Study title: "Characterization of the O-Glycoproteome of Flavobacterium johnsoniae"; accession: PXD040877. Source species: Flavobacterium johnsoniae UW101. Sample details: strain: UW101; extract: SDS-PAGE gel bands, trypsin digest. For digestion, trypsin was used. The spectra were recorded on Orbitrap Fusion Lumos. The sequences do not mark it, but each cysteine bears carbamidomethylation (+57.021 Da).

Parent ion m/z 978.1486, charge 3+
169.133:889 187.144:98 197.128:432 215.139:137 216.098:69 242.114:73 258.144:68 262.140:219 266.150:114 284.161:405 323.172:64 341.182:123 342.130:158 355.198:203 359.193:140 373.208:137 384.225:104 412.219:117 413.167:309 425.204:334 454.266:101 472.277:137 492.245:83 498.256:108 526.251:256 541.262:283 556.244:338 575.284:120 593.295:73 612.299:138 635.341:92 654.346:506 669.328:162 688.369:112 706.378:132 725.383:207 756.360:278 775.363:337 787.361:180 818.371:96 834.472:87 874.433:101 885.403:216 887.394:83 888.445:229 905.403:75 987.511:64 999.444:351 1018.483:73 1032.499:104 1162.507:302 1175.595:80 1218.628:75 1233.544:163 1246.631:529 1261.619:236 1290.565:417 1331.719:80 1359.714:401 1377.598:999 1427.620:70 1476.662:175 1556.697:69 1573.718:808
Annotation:
  262.140 y2
  425.204 y3
  556.244 y4
  669.328 y5
  756.360 y6
  885.403 y7
  999.444 y8
  1162.507 y9
  1233.544 y10
  1290.565 y11
  1377.598 y12
  1476.662 y13
  1573.718 y14
  787.361 y14^2+
  215.139 b2
  373.208 b4
  472.277 b5
  635.341 b6
  706.378 b7
  834.472 b8
  1175.595 b11
  1246.631 b12
  1359.714 b13
  1556.697 y14-17
  197.128 b2-18
  284.161 b3-18
  355.198 b4-18
  454.266 b5-18
  688.369 b7-18
  187.144 a2
  1331.719 a13
  216.098 internal SGA
  258.144 internal SAV
  341.182 internal PVSG
  342.130 internal PED
  359.193 internal TSAV
  412.219 internal PVSGA
  413.167 internal PEDA
  526.251 internal PEDAI
  575.284 internal PVSGAY
Best match: LTSAVYAKPEDAIPVSGAYNESLMYDK
Probability: 0.99
Close rivals: n/a
Modifications: none
Formula: C131H202N30O44S
Theoretical neutral mass: 2931.4212 Da
Precursor mass error: +0.9 ppm
Cleavages seen: 21 of 26
Protein: YD repeat-containing protein (Fjoh_3729, A5FDH8)
Location: 1219-1245
Protein's organism: Flavobacterium johnsoniae
Observed mass: 2931.424 Da